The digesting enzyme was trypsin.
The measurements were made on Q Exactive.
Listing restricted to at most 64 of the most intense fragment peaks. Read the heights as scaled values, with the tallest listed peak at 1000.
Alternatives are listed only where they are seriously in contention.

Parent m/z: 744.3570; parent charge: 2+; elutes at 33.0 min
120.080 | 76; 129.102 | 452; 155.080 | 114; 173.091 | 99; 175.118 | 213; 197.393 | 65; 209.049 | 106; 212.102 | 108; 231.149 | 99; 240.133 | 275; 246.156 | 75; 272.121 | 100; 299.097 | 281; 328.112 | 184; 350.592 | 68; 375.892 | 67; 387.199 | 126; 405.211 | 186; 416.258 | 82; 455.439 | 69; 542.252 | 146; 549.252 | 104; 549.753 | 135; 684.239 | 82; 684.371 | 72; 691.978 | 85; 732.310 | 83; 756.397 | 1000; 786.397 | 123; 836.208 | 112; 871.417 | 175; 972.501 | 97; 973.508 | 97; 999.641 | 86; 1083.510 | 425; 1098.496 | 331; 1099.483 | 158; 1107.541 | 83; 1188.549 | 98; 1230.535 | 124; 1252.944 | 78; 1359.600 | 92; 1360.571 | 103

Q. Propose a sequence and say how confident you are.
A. KEFPDDPNEQLR [secure]

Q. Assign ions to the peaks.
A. 756.397 = y(6); 1083.510 = y(9); 240.133 = b(2)-H2O; 175.118 = y(1); 405.211 = b(3); 328.112 = PDD internal; 871.417 = y(7); 542.252 = y(9)++; 387.199 = b(3)-H2O; 212.102 = PN internal; 1359.600 = y(11); 732.310 = b(6); 416.258 = y(3); 120.080 = imm F

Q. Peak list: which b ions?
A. b3 and b6.

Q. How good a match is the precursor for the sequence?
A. With a calculated m/z of 744.3599, the error comes to -3.9 ppm.